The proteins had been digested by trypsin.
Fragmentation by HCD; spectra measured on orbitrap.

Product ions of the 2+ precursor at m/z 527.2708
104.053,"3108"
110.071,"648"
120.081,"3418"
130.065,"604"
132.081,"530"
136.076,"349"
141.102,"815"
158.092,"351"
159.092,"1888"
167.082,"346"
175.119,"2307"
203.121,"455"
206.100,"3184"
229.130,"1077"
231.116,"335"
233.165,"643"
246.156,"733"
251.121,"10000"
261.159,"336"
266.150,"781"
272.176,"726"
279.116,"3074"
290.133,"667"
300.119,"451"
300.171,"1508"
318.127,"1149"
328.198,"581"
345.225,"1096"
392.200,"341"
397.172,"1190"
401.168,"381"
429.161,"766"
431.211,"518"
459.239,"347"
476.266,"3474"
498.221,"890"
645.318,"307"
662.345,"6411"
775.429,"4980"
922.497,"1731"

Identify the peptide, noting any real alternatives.
MFLWMVAR
Confidence: high

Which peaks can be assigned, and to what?
175.119 y1; 246.156 y2; 345.225 y3; 476.266 y4; 662.345 y5; 775.429 y6; 922.497 y7; 279.116 b2; 392.200 b3; 158.092 y1-NH3; 229.130 y2-NH3; 328.198 y3-NH3; 459.239 y4-NH3; 645.318 y5-NH3; 251.121 a2; 203.121 internal MV-CO; 231.116 internal MV; 233.165 internal FL-CO; 261.159 internal FL; 272.176 internal LW-CO; 290.133 internal WM-CO; 300.171 internal LW; 318.127 internal WM; 431.211 internal LWM; 104.053 M immonium; 120.081 F immonium; 159.092 W immonium

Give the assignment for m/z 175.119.
Ion y1 is the peak at m/z 175.119: the last residue (R), charge 1+.

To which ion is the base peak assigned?
The ion observed at m/z 251.121 is a2. It represents the first 2 residues (MF), charge 1+, minus CO.

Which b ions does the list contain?
b2 and b3.